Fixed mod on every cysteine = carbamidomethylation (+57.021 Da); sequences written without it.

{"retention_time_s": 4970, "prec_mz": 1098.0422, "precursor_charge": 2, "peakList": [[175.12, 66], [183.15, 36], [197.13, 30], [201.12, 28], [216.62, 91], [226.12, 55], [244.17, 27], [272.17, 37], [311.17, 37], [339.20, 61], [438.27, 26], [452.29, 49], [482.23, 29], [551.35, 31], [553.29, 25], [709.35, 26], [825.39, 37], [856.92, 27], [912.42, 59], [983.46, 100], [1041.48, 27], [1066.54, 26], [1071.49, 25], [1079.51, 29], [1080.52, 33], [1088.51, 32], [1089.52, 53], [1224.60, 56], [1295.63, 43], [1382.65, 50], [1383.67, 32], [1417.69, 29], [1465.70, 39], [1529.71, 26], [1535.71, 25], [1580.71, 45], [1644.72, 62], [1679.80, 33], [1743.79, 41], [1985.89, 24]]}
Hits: {"LPQLVDM[Oxidation]SAQIASGMAYVER": 0.99}
Chemical formula: C94H155N25O31S2; Calculated mass: 2194.0762 Da; Precursor error: -2.9 ppm; Cleavages seen: 11 of 19; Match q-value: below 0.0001; Protein match: Proto-oncogene tyrosine-protein kinase Src (Src, P05480); Position in protein: 362-381; Neutral mass: 2194.070 Da; Order taken from the database: L1-Q3, Q10-I11, G14-E19
Fragment annotation: y1 175.12, a2 183.15, int(PQ) 226.12, b3 339.20, int(PQLV) 438.27, b4 452.29, b5 551.35, int(PQLVD) 553.29, y7 825.39, y8 912.42, y9 983.46, y10-NH3 1079.51, y10-NH3 iso1 1080.52, precursor-NH3++ 1089.52, y11 1224.60, y12 1295.63, y13 1382.65, y14-CH4SO 1465.70, y14 1529.71, y15 1644.72, y16-CH4SO 1679.80, y16 1743.79

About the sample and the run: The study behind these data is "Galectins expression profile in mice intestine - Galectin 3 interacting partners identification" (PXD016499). The origin of the sample is Mus musculus. The sample: strain: C57BL/6; material: jejunum enterocytes. Enzyme used for proteolysis: trypsin. Fragmented by HCD.